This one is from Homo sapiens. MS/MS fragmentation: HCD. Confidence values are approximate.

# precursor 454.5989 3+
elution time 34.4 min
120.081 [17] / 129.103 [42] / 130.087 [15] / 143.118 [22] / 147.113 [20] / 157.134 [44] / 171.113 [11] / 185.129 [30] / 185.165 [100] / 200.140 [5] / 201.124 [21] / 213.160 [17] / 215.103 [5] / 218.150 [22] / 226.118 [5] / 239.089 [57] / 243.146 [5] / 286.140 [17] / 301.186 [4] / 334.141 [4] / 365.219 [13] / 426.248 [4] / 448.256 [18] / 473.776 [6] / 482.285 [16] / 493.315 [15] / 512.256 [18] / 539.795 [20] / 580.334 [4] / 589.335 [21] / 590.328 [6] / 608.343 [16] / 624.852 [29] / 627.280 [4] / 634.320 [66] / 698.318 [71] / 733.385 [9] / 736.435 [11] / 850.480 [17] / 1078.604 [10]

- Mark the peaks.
  147.113: y1 +K | 218.150: y2 +A | 365.219: y3 +F | 493.315: y4 +K | 608.343: y5 +D | 736.435: y6 +K | 850.480: y7 +N | 482.285: y8++ +I | 539.795: y9++ +D | 589.335: y10++ +V | 624.852: y11++ +A | 185.129: b2 +IA | 129.103: y1-H2O | 130.087: y1-NH3 | 200.140: y2-H2O | 201.124: y2-NH3 | 590.328: y5-H2O | 473.776: y8-NH3++ | 580.334: y10-H2O++ | 157.134: a2 | 143.118: int(AV-CO) | 171.113: int(AV) | 215.103: int(VD) | 243.146: int(NK) | 286.140: int(AVD) | 120.081: imm. F

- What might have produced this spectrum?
  IAVDINKDKFAK
Est. probability: 99%

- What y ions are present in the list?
  y1, y2, y3, y4, y5, y6, y7, y8, y9, y10 and y11.